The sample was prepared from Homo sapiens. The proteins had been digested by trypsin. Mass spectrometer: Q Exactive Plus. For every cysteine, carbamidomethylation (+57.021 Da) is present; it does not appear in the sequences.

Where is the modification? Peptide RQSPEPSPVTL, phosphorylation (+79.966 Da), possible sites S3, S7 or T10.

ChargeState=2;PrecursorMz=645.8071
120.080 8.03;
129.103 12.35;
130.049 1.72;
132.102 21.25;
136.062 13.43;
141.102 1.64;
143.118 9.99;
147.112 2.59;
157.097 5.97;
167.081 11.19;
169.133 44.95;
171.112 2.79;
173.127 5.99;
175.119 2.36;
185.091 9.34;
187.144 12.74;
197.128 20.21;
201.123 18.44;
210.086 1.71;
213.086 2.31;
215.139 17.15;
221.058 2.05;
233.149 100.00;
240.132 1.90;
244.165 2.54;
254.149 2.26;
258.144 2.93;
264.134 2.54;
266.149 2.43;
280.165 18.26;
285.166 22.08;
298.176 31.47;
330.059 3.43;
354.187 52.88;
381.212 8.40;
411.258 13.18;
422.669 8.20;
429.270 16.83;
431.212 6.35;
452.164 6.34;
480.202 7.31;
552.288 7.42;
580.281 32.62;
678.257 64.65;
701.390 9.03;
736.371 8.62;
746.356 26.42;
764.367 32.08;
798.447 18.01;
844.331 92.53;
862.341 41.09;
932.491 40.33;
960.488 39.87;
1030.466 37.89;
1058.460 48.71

S3 is the modified position, so the peptide reads RQS[Phospho]PEPSPVTL. The ions b(3) at 452.164 and b(5) at 678.257 fit S3 and not S7. y(2) at 233.149, b(5) at 678.257 and b(9) at 1058.460 will fit S3 but will not fit T10.

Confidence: high
Matched peaks:
- 233.15: y(2)
- 844.33: b(7)-18
- 678.26: b(5)
- 354.19: b(3)-98
- 1058.46: b(9)
- 169.13: int PV-28
- 862.34: b(7)
- 960.49: b(9)-98
- 1030.47: a(9)
- 580.28: b(5)-98
- 764.37: b(7)-98
- 298.18: int PVT
- 285.17: b(2)
- 132.10: y(1)
- 197.13: int PV
- 201.12: int VT
- 280.17: int PVT-18
- 215.14: y(2)-18
- 429.27: y(4)
- 411.26: y(4)-18
- 167.08: int PS-18
- 185.09: int PS
- 381.21: int PSPV
- 422.67: b(7)-18^2
- 480.20: b(8)^2
- 431.21: b(8)-98^2
- 452.16: b(3)
- 173.13: int VT-28
- 157.10: int PS-28